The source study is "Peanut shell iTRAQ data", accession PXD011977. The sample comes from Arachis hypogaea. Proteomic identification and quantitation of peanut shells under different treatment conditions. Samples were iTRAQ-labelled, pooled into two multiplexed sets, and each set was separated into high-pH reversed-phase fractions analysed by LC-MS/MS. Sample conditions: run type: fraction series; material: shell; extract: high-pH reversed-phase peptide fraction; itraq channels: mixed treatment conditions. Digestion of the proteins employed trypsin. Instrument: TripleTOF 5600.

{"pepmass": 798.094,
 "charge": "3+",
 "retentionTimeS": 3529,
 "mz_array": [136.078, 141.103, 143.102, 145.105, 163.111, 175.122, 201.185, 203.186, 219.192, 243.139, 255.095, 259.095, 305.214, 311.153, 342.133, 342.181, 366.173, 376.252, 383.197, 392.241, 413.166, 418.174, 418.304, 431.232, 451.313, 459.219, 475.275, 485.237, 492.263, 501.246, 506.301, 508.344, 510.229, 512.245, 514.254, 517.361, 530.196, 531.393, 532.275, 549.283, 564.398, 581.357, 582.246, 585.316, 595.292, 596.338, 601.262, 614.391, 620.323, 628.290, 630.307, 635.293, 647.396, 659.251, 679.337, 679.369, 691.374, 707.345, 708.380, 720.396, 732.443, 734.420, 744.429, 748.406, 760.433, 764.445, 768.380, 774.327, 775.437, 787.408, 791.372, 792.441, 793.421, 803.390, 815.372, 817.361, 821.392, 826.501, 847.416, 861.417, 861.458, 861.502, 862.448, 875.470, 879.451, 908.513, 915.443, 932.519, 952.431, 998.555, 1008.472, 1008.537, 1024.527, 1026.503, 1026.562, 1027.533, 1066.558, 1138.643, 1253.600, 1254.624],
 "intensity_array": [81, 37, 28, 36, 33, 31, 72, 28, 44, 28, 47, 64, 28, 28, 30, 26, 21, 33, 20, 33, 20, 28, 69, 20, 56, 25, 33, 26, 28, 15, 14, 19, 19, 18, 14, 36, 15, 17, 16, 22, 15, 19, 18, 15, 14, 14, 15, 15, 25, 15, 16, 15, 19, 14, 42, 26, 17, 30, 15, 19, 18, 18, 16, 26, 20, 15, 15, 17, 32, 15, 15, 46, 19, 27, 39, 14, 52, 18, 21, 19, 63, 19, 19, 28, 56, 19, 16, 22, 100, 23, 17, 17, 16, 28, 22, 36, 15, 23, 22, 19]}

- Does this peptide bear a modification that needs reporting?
  Yes, it has an iTRAQ 8-plex tag on the N-terminus.

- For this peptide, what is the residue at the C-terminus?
  It is arginine (R).

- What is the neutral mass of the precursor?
  2391.260 Da, the result of (m/z minus 1.00728) times 3.

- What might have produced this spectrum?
  1) [iTRAQ8plex]-STGELSFLTSLMNSAGSMVR | secure, 99%

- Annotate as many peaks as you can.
  y1 175.122, y4 492.263, y5 549.283, y6 620.323, y7 707.345, y8 821.392, y9 952.431, y12 1253.600, b1 392.241, b4 679.369, b5 792.441, y8-H2O 803.390, b2-H2O 475.275, b6-H2O 861.458, b7-H2O 1008.537, a5 764.445, cleaved tag 305.214